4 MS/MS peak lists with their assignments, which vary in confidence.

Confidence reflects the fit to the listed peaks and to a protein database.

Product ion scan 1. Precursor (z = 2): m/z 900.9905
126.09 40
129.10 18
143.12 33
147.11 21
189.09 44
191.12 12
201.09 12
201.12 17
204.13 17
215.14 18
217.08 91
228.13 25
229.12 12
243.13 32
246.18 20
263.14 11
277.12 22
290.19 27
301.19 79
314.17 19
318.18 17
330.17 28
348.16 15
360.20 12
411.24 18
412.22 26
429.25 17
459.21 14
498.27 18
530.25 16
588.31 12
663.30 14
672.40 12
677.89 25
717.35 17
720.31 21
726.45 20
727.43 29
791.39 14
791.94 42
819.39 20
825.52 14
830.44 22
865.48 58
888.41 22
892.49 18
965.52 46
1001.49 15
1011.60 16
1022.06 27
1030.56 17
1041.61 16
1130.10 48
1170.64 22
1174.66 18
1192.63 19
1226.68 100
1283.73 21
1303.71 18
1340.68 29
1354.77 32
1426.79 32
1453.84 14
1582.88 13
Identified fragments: 147.11 = y1 +K; 204.13 = y2 +G; 301.19 = y3 +P; 429.25 = y4 +Q; 726.45 = y7 +ALI; 825.52 = y8 +V; 1011.60 = y9 +W; 1174.66 = y10 +Y; 1303.71 = y11 +E; 228.13 = b2 +GK[Acetyl]; 498.27 = b5 +GNV; 129.10 = y1-H2O; 411.24 = y4-H2O; 412.22 = y4-NH3; 126.09 = immonium K(ac)-NH3; 143.12 = immonium K(ac)
Putative IDs:
#1 GK[Acetyl]GNVEYWVALIQPGK | 90%
Formula: C84H129N21O23
Calculated monoisotopic mass: 1799.9570 Da
Bond coverage: 10 of 15

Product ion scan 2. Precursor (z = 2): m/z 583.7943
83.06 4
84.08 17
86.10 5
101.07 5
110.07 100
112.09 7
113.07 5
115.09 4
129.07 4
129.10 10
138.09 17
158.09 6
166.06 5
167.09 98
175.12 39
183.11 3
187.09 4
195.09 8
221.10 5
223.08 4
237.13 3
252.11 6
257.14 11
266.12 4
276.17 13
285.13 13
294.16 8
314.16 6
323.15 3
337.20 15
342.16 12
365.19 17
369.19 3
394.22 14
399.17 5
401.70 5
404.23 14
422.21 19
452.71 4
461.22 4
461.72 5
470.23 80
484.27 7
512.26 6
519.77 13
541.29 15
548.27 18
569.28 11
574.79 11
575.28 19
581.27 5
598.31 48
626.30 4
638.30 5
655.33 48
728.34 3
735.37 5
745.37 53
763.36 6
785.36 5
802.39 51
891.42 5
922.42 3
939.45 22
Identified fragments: 175.12 = y1 +R; 276.17 = y2 +T; 404.23 = y3 +Q; 598.31 = y4 +H[Carbamidomethyl]; 655.33 = y5 +G; 802.39 = y6 +F; 401.70 = y6 2+; 939.45 = y7 +H; 470.23 = y7 2+; 519.77 = y8 2+ +V; 548.27 = y9 2+ +G; 129.07 = b2 +AG; 365.19 = b4 +VH; 512.26 = b5 +F; 569.28 = b6 +G; 763.36 = b7 +H[Carbamidomethyl]; 891.42 = b8 +Q; 158.09 = y1-NH3; 638.30 = y5-NH3; 785.36 = y6-NH3; 922.42 = y7-NH3; 461.22 = y7-H2O 2+; 101.07 = a2; 337.20 = a4; 484.27 = a5; 541.29 = a6; 735.37 = a7; 574.79 = precursor-H2O 2+; 575.28 = precursor-NH3 2+; 237.13 = int. VH; 252.11 = int. GH[Carbamidomethyl]; 257.14 = int. HF-CO; 285.13 = int. HF; 294.16 = int. GVH; 323.15 = int. H[Carbamidomethyl]Q; 342.16 = int. HFG; 399.17 = int. FGH[Carbamidomethyl]; 110.07 = immonium H; 112.09 = immonium R-NH3
Putative IDs:
#1 AGVHFGH[Carbamidomethyl]QTR | 70%

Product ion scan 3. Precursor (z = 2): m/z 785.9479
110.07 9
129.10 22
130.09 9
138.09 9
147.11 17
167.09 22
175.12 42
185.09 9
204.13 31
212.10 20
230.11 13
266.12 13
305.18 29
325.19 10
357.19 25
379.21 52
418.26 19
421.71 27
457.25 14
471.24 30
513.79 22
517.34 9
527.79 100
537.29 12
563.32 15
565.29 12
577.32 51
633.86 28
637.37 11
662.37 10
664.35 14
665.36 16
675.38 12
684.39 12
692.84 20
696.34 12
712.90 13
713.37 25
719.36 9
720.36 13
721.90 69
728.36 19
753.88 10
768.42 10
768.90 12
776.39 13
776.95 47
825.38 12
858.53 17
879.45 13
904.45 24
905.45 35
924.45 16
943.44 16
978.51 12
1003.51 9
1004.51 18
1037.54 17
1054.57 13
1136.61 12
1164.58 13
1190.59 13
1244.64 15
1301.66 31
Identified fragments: 147.11 = y1 +K; 204.13 = y2 +G; 305.18 = y3 +T; 418.26 = y4 +L; 517.34 = y5 +V; 858.53 = y8 +EVI; 713.37 = b5; 421.71 = b6 2+ +E; 471.24 = b7 2+ +V; 1054.57 = b8 +I; 527.79 = b8 2+; 577.32 = b9 2+ +V; 633.86 = b10 2+ +L; 684.39 = b11 2+ +T; 712.90 = b12 2+ +G; 129.10 = y1-H2O; 130.09 = y1-NH3; 696.34 = b5-NH3; 825.38 = b6-NH3; 924.45 = b7-NH3; 1037.54 = b8-NH3; 1136.61 = b9-NH3; 675.38 = b11-H2O 2+; 776.95 = precursor-H2O 2+
Putative IDs:
#1 IRRD[Carbamidomethyl]DEVIVLTGK | 25%
#2 IRRDD[Carbamidomethyl]EVIVLTGK | 25%
#3 [Carbamidomethyl]-IRRDDEVIVLTGK | 10%
The site of the modification is ambiguous.

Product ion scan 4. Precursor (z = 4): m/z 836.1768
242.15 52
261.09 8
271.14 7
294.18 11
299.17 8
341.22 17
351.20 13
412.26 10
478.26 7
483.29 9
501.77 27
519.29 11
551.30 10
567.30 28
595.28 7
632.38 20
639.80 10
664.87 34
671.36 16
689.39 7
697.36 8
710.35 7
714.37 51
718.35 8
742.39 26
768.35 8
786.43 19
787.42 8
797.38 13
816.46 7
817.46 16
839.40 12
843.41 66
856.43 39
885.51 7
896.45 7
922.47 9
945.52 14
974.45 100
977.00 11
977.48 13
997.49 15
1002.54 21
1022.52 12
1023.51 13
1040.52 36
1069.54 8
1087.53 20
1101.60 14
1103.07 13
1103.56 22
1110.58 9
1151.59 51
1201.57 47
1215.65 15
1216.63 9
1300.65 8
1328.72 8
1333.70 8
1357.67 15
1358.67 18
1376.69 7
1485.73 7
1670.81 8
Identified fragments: 1300.65 = y24 2+; 242.15 = b2 +LQ; 341.22 = b3 +V; 412.26 = b4 +A; 483.29 = b5 +A; 671.36 = b7 +GM; 742.39 = b8 +A; 856.43 = b9 +N; 1040.52 = b11 +PS; 1333.70 = b14 +PPV; 839.40 = b9-NH3; 1022.52 = b11-H2O; 271.14 = int. GVN; 294.18 = int. PPV; 299.17 = int. QVA; 351.20 = int. PPVG; 519.29 = int. PPVGPA
Putative IDs:
#1 LQVAAGMANPSPPVGPALGQQGVNIMEFC[Carbamidomethyl]K[Acetyl]AF | 90%
Formula: C148H233N39O43S3
Calculated monoisotopic mass: 3340.6407 Da
Bond coverage: 9 of 31

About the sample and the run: enzyme=trypsin. Fragment ions were generated by HCD.